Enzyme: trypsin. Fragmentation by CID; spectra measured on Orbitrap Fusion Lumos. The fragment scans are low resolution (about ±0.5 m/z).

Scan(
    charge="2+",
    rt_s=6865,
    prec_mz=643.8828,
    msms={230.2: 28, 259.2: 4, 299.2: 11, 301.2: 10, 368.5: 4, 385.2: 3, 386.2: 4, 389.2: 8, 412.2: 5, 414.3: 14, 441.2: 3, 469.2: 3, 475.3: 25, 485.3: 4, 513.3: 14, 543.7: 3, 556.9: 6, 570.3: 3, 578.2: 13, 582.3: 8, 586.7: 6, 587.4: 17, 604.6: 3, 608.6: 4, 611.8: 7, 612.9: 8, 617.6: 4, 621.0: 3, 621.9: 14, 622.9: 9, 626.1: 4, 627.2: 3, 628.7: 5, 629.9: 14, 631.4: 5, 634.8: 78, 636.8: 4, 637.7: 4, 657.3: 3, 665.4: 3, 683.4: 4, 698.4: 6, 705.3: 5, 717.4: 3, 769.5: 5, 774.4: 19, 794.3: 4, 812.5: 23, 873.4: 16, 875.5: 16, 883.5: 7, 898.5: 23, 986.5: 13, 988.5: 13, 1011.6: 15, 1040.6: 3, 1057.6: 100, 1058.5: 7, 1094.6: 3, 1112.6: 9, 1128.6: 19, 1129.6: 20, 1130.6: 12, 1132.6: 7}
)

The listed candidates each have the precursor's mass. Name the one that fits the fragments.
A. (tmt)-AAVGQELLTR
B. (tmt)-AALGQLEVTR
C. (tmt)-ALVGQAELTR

Choice C ((tmt)-ALVGQAELTR).

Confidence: firm, 99%
Ion assignments:
389.2	y3 +LTR
717.4	y6 +QAE
774.4	y7 +G
873.4	y8 +V
986.5	y9 +L
301.2	b1 +(tmt)-A
414.3	b2 +L
513.3	b3 +V
570.3	b4 +G
698.4	b5 +Q
769.5	b6 +A
898.5	b7 +E
1011.6	b8 +L
1112.6	b9 +T
259.2	y2-NH3
1094.6	b9-H2O
386.2	a2
485.3	a3
634.8	prec-H2O 2+